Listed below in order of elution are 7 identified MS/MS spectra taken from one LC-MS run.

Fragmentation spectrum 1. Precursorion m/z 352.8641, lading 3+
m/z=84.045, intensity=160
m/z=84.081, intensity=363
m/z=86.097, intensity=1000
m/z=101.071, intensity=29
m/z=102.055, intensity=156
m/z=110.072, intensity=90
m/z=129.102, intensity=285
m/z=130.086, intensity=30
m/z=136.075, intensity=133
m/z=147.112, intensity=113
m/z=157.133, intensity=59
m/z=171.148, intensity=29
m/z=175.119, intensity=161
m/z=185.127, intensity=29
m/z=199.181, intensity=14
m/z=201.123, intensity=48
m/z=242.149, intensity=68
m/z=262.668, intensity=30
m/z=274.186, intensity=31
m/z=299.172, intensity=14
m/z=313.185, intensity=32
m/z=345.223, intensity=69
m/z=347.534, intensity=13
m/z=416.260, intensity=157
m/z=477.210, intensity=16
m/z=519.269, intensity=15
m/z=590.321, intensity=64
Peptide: LQAQAEAAVR
How sure: secure
Not ruled out: n/a
Elemental formula: C44H77N15O15
Calculated mass: 1055.5724 Da
Precursor error: -1.8 ppm
Cleavages seen: 6 of 9
Measured neutral mass: 1055.570 Da
Fragment annotation:
m/z 175.119: y1
m/z 274.186: y2
m/z 345.223: y3
m/z 416.260: y4
m/z 242.149: b2
m/z 313.185: b3
m/z 84.045: E-H2O immonium
m/z 86.097: L/I immonium
m/z 101.071: Q immonium
m/z 102.055: E immonium

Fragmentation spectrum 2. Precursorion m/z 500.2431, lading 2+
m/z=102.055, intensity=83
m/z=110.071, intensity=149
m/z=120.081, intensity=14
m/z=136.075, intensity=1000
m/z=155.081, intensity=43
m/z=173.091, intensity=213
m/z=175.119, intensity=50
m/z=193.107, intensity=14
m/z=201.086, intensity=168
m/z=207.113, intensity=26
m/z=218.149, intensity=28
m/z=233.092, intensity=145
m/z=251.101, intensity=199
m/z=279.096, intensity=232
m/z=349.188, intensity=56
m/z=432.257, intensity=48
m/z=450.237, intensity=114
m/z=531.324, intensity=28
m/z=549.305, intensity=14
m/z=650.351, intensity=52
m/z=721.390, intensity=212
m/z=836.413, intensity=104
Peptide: YDATVTMAK
How sure: secure
Not ruled out: n/a
Elemental formula: C43H70N10O15S
Calculated mass: 998.4743 Da
Precursor error: -2.6 ppm
Cleavages seen: 7 of 8
Measured neutral mass: 998.472 Da
Fragment annotation:
m/z 218.149: y2
m/z 349.188: y3
m/z 450.237: y4
m/z 549.305: y5
m/z 650.351: y6
m/z 721.390: y7
m/z 836.413: y8
m/z 279.096: b2
m/z 251.101: a2
m/z 155.081: internal AT-H2O
m/z 173.091: internal AT
m/z 136.075: Y immonium

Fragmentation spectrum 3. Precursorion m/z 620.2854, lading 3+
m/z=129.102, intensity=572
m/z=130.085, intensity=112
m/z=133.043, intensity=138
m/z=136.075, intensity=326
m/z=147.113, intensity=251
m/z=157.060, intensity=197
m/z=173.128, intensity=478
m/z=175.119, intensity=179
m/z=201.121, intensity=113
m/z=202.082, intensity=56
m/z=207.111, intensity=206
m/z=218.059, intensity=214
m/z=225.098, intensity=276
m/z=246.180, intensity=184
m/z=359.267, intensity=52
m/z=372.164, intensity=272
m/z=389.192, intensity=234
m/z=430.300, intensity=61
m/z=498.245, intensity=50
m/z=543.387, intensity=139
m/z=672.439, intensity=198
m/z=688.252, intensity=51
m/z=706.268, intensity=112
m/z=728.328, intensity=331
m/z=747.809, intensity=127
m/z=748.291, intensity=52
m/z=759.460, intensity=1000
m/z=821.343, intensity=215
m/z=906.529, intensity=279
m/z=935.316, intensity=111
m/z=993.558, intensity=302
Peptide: SHFSC[Carbamidomethyl]SC[Carbamidomethyl]SFSELALVK
How sure: secure
Not ruled out: n/a
Elemental formula: C80H123N21O26S2
Calculated mass: 1857.8390 Da
Precursor error: -2.5 ppm
Cleavages seen: 11 of 15
Measured neutral mass: 1857.834 Da
Fragment annotation:
m/z 147.113: y1
m/z 246.180: y2
m/z 359.267: y3
m/z 430.300: y4
m/z 543.387: y5
m/z 759.460: y7
m/z 906.529: y8
m/z 993.558: y9
m/z 225.098: b2
m/z 372.164: b3
m/z 706.268: b6
m/z 129.102: y1-H2O
m/z 130.085: y1-NH3
m/z 688.252: b6-H2O
m/z 935.316: b8-H2O
m/z 133.043: C(cam) immonium

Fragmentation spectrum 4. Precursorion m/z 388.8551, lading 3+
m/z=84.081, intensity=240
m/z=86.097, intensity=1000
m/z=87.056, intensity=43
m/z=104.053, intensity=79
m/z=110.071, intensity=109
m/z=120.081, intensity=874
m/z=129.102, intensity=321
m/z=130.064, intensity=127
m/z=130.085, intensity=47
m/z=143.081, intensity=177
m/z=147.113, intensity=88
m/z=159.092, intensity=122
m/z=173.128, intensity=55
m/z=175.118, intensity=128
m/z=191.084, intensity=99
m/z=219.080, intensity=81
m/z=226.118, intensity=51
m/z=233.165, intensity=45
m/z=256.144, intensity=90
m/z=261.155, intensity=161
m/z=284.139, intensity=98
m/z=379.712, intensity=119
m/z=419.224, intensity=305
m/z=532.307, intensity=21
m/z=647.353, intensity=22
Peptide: SMMPWISANK
How sure: secure
Not ruled out: n/a
Elemental formula: C51H81N13O14S2
Calculated mass: 1163.5467 Da
Precursor error: -2.8 ppm
Cleavages seen: 5 of 9
Measured neutral mass: 1163.543 Da
Fragment annotation:
m/z 147.113: y1
m/z 261.155: y2
m/z 419.224: y4
m/z 532.307: y5
m/z 219.080: b2
m/z 129.102: y1-H2O
m/z 130.085: y1-NH3
m/z 191.084: a2
m/z 256.144: internal PW-CO
m/z 284.139: internal PW
m/z 84.081: K-NH3 immonium
m/z 86.097: L/I immonium
m/z 87.056: N immonium
m/z 104.053: M immonium
m/z 159.092: W immonium

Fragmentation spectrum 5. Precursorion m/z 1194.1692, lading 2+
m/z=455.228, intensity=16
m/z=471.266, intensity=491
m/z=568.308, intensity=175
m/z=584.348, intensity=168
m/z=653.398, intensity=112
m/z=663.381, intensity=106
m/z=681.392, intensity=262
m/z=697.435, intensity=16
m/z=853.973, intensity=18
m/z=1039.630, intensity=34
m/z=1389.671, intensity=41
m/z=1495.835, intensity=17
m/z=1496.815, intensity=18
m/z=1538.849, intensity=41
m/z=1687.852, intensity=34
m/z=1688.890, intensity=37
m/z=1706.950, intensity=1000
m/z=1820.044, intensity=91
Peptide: LPAGTQLPAGSNQLSAALLLPAGAR
How sure: probable
Not ruled out: n/a
Elemental formula: C105H179N31O32
Calculated mass: 2386.3332 Da
Precursor error: -3.9 ppm
Cleavages seen: 7 of 24
Measured neutral mass: 2386.324 Da
Fragment annotation:
m/z 471.266: y5
m/z 584.348: y6
m/z 697.435: y7
m/z 1039.630: y11
m/z 1538.849: y16
m/z 1706.950: y18
m/z 853.973: y18++
m/z 1820.044: y19
m/z 568.308: b6
m/z 681.392: b7
m/z 663.381: b7-H2O
m/z 653.398: a7
m/z 455.228: internal PAGTQ

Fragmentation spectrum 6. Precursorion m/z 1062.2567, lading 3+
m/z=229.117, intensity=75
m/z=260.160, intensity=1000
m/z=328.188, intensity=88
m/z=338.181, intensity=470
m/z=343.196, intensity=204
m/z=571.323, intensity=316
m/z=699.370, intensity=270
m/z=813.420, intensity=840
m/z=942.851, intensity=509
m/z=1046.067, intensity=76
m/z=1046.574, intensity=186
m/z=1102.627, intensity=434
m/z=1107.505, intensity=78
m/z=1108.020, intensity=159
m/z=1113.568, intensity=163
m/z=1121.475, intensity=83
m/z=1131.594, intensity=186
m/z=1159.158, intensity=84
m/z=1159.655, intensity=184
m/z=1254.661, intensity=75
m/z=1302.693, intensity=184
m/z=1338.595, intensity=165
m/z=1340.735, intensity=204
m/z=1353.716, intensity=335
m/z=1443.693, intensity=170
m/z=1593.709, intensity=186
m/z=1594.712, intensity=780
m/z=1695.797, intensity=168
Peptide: ATAVVQEVAQKEVGKPVIDQLLFTNFVLQ
How sure: probable
Not ruled out: n/a
Elemental formula: C146H238N36O43
Calculated mass: 3183.7544 Da
Precursor error: -1.9 ppm
Cleavages seen: 8 of 28
Measured neutral mass: 3183.748 Da
Fragment annotation:
m/z 260.160: y2
m/z 343.196: b4
m/z 699.370: b7
m/z 1254.661: b12
m/z 1353.716: b13
m/z 1046.067: b20++
m/z 1102.627: b21++
m/z 1159.158: b22++
m/z 328.188: internal VID
m/z 1046.574: b20++ M+1
m/z 1159.655: b22++ M+1

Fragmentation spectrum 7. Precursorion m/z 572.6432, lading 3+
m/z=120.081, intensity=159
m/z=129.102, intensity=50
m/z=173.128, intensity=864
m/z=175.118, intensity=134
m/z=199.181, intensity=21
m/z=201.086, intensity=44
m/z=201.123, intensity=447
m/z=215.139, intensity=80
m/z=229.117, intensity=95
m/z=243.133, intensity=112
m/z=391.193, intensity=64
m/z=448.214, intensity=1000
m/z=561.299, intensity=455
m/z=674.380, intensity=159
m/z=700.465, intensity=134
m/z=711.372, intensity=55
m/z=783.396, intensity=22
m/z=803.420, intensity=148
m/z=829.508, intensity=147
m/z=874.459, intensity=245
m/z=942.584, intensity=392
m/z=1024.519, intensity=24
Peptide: LDTAGASLLAELLGSER
How sure: secure
Not ruled out: n/a
Elemental formula: C73H126N20O27
Calculated mass: 1714.9101 Da
Precursor error: -1.4 ppm
Cleavages seen: 8 of 16
Measured neutral mass: 1714.908 Da
Fragment annotation:
m/z 175.118: y1
m/z 391.193: y3
m/z 448.214: y4
m/z 561.299: y5
m/z 674.380: y6
m/z 803.420: y7
m/z 874.459: y8
m/z 229.117: b2
m/z 1024.519: b11-H2O
m/z 201.123: a2
m/z 201.086: internal AE
m/z 215.139: internal EL-CO
m/z 243.133: internal EL

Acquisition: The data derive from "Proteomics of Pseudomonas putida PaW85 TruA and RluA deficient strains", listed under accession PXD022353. Material from Pseudomonas putida KT2440 was analysed. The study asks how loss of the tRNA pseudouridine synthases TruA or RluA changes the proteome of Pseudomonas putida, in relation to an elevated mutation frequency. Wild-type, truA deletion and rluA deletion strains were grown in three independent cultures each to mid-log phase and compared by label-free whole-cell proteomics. Digestion enzyme: trypsin. Acquisition instrument: LTQ Orbitrap XL.